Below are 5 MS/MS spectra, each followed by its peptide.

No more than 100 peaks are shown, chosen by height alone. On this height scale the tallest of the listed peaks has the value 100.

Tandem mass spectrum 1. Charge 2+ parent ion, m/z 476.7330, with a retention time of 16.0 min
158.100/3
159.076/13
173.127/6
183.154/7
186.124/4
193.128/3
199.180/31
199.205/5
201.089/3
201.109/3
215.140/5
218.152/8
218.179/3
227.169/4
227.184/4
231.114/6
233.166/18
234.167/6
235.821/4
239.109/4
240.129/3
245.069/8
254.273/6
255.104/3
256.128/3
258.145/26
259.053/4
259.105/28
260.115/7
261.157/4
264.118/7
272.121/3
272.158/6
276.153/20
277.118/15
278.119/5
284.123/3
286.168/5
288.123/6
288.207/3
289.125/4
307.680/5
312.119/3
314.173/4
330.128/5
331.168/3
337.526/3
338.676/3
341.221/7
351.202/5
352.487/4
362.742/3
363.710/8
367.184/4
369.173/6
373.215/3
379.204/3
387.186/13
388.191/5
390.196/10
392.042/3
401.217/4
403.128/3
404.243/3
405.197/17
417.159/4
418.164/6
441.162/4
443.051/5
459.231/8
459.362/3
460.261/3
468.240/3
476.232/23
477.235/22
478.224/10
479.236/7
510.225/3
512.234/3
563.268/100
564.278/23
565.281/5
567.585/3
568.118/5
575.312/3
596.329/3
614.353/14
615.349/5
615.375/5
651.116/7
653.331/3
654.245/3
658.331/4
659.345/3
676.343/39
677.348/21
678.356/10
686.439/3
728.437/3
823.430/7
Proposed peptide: [Acetyl]-SFLSAEEK (almost certain)
Precursor mass error: -3.7 ppm | Backbone bonds with an ion: 5 of 7
Ions assigned:
159.076	internal SA
201.089	internal AE
233.166	internal FL-CO
234.167	internal FL-CO isotope
258.145	y(2)-H2O
259.105	b(2)-H2O
261.157	internal FL
272.158	internal LSA
276.153	y(2)
277.118	b(2)
278.119	b(2) isotope
312.119	internal AEE-H2O
330.128	internal AEE
338.676	y(6) 2+
387.186	y(3)-H2O
388.191	y(3)-H2O isotope
390.196	b(3)
405.197	y(3)
417.159	internal SAEE
459.231	b(4)-H2O
563.268	y(5)
564.278	y(5) isotope
565.281	y(5) 2nd isotope
658.331	y(6)-H2O
659.345	y(6)-NH3
676.343	y(6)
677.348	y(6) isotope
678.356	y(6) 2nd isotope
823.430	y(7)

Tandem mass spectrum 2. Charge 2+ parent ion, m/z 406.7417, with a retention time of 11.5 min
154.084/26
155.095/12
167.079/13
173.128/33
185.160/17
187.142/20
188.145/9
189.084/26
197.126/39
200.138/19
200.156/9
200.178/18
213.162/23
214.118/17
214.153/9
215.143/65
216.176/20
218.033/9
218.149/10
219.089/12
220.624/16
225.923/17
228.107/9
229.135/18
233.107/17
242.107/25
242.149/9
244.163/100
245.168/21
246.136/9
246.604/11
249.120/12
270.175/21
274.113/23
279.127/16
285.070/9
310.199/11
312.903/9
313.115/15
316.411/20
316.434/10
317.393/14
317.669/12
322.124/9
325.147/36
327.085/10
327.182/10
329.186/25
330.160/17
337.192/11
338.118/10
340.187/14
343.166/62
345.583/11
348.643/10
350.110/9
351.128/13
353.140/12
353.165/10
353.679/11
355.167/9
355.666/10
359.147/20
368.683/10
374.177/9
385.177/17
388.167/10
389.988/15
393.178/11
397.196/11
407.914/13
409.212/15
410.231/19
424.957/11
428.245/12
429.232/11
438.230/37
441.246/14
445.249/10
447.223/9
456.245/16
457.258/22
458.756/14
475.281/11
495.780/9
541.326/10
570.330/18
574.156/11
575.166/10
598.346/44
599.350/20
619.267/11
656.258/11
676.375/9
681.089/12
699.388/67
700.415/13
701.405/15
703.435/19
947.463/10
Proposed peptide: ITGPSIPK (almost certain)
Precursor mass error: -14.1 ppm | Backbone bonds with an ion: 5 of 7
Ions assigned:
187.142	a(2)
197.126	b(2)-H2O
215.143	b(2)
242.107	internal GPS
244.163	y(2)
245.168	y(2) isotope
428.245	a(5)
438.230	b(5)-H2O
456.245	b(5)
541.326	y(5)
598.346	y(6)
599.350	y(6) isotope
699.388	y(7)

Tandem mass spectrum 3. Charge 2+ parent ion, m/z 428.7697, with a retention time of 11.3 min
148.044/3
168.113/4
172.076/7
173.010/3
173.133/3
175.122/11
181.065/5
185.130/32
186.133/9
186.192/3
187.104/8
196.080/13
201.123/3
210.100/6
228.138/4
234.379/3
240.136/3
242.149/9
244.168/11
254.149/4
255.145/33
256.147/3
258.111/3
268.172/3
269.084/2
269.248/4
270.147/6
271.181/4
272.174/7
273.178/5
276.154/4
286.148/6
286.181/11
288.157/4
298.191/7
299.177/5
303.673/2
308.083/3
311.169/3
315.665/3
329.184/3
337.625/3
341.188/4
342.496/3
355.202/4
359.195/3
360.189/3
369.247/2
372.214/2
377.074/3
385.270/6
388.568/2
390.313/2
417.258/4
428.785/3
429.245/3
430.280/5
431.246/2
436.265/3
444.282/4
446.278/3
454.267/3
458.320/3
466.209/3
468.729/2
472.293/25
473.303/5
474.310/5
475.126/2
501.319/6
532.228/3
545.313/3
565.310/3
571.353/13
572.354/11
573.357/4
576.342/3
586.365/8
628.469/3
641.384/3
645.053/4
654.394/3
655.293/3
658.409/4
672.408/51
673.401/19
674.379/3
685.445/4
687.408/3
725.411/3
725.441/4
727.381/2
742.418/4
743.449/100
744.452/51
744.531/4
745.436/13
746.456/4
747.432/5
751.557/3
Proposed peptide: ALSLSPLR (highly likely)
Precursor mass error: +8.2 ppm | Backbone bonds with an ion: 4 of 7
Ions assigned:
175.122	y(1)
185.130	b(2)
186.133	b(2) isotope
228.138	y(4)-NH3 2+
244.168	a(3)
254.149	b(3)-H2O
270.147	internal SLS-H2O
271.181	y(2)-NH3
272.174	b(3)
288.157	internal SLS
385.270	y(3)
444.282	a(5)
454.267	b(5)-H2O
472.293	b(5)
473.303	b(5) isotope
654.394	y(6)-H2O
672.408	y(6)
673.401	y(6) isotope

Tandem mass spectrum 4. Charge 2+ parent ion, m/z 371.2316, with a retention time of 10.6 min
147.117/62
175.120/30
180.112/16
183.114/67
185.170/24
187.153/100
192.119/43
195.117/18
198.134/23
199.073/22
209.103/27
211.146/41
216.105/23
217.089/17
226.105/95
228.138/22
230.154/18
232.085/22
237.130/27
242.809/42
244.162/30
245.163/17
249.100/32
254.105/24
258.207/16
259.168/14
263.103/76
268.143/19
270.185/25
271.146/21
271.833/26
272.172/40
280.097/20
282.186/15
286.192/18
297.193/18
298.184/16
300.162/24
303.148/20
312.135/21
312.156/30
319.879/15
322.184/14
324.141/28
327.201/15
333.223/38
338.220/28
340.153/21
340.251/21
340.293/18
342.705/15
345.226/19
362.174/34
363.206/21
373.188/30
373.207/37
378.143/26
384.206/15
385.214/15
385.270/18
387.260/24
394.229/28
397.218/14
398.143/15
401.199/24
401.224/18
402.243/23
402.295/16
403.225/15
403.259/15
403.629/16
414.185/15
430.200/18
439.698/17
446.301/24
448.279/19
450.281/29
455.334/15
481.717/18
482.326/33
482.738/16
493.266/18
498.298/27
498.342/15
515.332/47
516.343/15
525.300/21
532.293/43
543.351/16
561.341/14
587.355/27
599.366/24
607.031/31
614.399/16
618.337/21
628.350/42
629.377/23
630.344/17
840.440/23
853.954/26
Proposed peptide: [Acetyl]-ALLGTPK (highly likely)
Precursor mass error: +7.3 ppm | Backbone bonds with an ion: 5 of 6
Ions assigned:
147.117	y(1)
244.162	y(2)
327.201	y(3)-H2O
345.226	y(3)
385.214	y(4)-NH3
402.243	y(4)
498.298	b(5)
515.332	y(5)
516.343	y(5) isotope

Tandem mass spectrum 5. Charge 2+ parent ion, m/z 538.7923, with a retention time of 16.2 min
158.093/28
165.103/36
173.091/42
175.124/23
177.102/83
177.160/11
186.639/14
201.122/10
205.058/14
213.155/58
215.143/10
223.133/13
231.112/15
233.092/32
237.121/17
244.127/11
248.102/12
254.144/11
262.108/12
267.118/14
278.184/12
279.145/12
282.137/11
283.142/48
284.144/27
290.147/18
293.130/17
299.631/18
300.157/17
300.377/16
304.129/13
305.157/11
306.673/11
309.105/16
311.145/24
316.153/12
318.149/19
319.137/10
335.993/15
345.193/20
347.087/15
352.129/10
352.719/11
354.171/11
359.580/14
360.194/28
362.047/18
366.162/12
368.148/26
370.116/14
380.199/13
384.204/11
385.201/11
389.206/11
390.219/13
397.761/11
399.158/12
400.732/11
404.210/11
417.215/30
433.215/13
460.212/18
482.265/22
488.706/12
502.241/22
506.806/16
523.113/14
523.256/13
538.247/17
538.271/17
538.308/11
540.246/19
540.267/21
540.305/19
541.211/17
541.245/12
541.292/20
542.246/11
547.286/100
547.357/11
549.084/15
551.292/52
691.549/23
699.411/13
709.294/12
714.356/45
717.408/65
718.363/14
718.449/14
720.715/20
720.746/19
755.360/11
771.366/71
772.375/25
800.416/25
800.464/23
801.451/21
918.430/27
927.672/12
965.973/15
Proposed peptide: LVM[Oxidation]GIPAFGR (almost certain)
Precursor mass error: -13.7 ppm | Backbone bonds with an ion: 6 of 9
Ions assigned:
158.093	y(1)-NH3
175.124	y(1)
213.155	b(2)
360.194	b(3)
417.215	b(4)
433.215	y(4)-NH3
482.265	y(9) 2+
506.806	precursor-CH4SO 2+
547.286	y(5)
717.408	y(7)

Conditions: Peptides were produced with trypsin as the protease.